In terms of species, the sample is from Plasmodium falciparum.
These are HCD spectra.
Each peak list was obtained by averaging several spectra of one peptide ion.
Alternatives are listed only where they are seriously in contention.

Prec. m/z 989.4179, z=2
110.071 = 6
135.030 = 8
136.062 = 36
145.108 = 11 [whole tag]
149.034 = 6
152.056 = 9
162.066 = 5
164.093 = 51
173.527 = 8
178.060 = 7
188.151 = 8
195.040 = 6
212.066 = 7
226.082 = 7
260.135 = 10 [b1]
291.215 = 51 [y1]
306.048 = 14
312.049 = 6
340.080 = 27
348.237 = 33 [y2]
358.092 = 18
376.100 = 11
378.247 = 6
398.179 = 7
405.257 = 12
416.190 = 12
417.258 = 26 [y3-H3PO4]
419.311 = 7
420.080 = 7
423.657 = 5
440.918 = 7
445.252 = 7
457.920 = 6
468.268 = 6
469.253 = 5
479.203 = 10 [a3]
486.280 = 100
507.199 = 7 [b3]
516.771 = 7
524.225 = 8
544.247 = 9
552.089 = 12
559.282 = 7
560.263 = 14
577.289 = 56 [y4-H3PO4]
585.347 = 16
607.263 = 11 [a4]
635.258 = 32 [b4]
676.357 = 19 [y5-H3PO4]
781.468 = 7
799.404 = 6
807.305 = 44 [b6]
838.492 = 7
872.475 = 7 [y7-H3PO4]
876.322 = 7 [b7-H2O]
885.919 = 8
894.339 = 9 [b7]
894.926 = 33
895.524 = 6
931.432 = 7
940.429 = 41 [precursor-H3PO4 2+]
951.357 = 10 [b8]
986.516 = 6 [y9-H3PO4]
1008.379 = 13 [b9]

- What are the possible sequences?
  1. (itraq4)-DSC(cam)QGDSGGPVVC(cam)S(ph)GK(itraq4), 99%

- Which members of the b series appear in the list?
  b1, b3, b4, b6, b7, b8 and b9.

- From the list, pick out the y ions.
  y1 and y2.